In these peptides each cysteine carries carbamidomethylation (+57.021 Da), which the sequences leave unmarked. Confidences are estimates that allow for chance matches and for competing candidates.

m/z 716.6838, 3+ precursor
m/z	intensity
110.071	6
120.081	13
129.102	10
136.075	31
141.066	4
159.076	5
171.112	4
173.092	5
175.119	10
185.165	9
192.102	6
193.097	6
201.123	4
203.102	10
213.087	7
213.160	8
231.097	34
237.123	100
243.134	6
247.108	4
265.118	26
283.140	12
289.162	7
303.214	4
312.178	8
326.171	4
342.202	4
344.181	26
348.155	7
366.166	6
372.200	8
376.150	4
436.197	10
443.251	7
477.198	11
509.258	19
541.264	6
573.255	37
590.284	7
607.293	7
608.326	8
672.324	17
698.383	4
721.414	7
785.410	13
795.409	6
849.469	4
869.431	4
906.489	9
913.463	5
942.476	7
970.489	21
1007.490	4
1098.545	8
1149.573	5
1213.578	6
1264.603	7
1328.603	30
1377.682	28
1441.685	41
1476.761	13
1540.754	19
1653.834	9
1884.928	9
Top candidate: TYTELVLDDQGQLVHM(+15.99)NR [confident]
Modifications: oxidation on M16 | Error: -1.0 ppm | Bonds covered: 16 of 17 | Taxon: Homo sapiens | Measured neutral mass: 2147.030 Da | Order not fixed by the main ion series: T1-Y2
Fragment ions:
- 110.071: Imm-H
- 136.075: Imm-Y
- 175.119: y1
- 185.165: int. LV-CO
- 203.102: int. TE-CO
- 213.087: int. TE-H2O
- 213.160: int. LV
- 231.097: int. TE
- 237.123: a2
- 243.134: int. EL
- 247.108: b2-H2O
- 265.118: b2
- 289.162: y2
- 326.171: int. TEL-H2O
- 342.202: int. ELV
- 344.181: int. TEL
- 348.155: b3-H2O
- 366.166: b3
- 372.200: y3-CH4SO
- 436.197: y3
- 443.251: int. TELV
- 477.198: b4-H2O
- 509.258: y4-CH4SO
- 541.264: y9-NH3(2+)
- 573.255: y4
- 590.284: b5-H2O
- 607.293: y10(2+)
- 608.326: y5-CH4SO
- 672.324: y5
- 721.414: y6-CH4SO
- 785.410: y6
- 849.469: y7-CH4SO
- 906.489: y8-CH4SO
- 913.463: y7
- 942.476: y16(2+)
- 970.489: y8
- 1098.545: y9
- 1149.573: y10-CH4SO
- 1213.578: y10
- 1264.603: y11-CH4SO
- 1328.603: y11
- 1377.682: y12-CH4SO
- 1441.685: y12
- 1476.761: y13-CH4SO
- 1540.754: y13
- 1653.834: y14

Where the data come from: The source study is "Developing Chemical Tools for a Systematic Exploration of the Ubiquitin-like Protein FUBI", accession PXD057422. The sample originates from Homo sapiens. Experimental condition: strain: HEK293T; material: cell lysate pulldown; extract: neutravidin affinity pulldown. For digestion, trypsin was used. Spectra from Orbitrap Exploris 480. Note that fragments of known charge are reported as if singly charged.